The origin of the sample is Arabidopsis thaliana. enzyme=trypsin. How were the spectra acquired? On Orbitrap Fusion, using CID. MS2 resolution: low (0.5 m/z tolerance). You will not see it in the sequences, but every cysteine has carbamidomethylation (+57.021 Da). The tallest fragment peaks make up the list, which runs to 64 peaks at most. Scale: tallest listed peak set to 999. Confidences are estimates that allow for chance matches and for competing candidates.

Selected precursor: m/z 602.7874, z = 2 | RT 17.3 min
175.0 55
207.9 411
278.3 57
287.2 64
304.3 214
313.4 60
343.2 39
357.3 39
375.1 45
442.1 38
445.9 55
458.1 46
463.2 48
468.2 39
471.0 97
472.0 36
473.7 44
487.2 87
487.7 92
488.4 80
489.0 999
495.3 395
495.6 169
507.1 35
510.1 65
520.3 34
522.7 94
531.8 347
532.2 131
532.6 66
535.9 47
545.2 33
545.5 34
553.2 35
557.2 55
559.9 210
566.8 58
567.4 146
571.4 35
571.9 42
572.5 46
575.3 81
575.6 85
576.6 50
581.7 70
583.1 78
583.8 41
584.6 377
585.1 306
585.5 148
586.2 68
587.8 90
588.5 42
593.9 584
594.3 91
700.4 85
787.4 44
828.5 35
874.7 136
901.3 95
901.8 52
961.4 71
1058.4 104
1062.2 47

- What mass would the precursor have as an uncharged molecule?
  Neutral mass = 2 × (m/z − 1.00728) = 1203.560 Da.

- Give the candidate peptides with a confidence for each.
  AATSSSGEHVMK - 99%

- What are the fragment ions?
  - 278.3: y2+
- 313.4: b4-H2O+
- 487.2: b6-H2O+
- 522.7: y10-H2O++
- 531.8: y10++
- 567.4: y11++
- 593.9: precursor-H2O++
- 700.4: y6+
- 787.4: y7+
- 828.5: b9+
- 874.7: y8+
- 961.4: y9+
- 1058.4: b11+

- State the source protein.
  Zinc finger CCCH domain-containing protein 30 (At2g41900, P93755), residues 674 to 685; number of other genes with the same peptide: 3.

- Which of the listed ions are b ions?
  b9 and b11.

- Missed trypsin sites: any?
  The peptide contains none.